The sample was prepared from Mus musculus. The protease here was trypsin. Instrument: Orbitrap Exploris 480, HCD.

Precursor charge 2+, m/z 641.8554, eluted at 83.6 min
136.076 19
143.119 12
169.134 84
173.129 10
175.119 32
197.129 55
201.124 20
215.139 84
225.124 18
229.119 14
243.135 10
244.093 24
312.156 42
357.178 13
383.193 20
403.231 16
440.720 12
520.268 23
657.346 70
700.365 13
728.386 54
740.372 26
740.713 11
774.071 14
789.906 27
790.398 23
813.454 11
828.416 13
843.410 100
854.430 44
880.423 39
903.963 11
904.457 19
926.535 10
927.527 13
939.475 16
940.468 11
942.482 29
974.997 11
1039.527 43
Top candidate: LDQLIDFYKK (fairly high)
Molecular formula: C61H95N13O17
Matched intensity: 10%
Backbone bonds with an ion: 4 of 9
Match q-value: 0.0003
Protein: Phosphatidylinositol 3,4,5-trisphosphate 5-phosphatase 1 (Inpp5d, Q9ES52)
Precursor neutral mass: 1281.696 Da
Annotated peaks:
136.076,imm(Y)
201.124,a2
229.119,b2
357.178,b3
700.365,y5
813.454,y6
828.416,b7-NH3
926.535,y7